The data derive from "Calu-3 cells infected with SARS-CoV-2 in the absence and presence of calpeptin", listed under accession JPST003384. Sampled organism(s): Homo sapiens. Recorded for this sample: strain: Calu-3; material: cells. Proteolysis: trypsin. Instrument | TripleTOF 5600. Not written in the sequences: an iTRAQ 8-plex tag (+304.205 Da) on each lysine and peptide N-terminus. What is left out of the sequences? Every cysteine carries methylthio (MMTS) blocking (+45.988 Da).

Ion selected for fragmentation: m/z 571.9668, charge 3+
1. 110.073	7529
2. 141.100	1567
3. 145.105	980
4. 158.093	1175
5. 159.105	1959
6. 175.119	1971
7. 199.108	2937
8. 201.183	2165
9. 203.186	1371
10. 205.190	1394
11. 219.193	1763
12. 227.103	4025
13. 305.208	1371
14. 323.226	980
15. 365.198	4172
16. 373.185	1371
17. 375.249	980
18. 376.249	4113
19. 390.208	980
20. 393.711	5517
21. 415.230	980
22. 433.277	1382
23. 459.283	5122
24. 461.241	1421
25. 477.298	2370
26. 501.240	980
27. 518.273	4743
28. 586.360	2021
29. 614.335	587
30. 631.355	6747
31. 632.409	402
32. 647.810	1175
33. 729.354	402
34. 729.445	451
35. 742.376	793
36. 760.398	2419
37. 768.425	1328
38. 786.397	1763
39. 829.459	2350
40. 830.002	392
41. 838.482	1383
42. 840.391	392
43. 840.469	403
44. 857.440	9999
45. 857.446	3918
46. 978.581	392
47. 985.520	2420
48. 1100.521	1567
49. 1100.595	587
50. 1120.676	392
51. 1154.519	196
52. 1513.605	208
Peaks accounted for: 857.44: b6, 110.07: H immonium, 631.36: y7, 393.71: b5^2, 459.28: b2-18, 518.27: y6, 365.20: b4^2, 376.25: b1, 227.10: int(PE), 857.45: y9, 199.11: int(PE-28), 985.52: y11, 760.40: y8, 477.30: b2, 586.36: a3, 175.12: y1, 786.40: b5, 1100.52: y12, 461.24: y5, 373.19: y4-17, 158.09: y1-17, 390.21: y4, 501.24: y6-17, 742.38: y8-18, 614.34: y7-17
Plausible peptides:
1) ATHDGAPELGAGGTR: 0.99
Molecular formula: C64[13C]7H116N23[15N]O25; Matched intensity: 75%; Order not fixed by the main ion series: G12-T14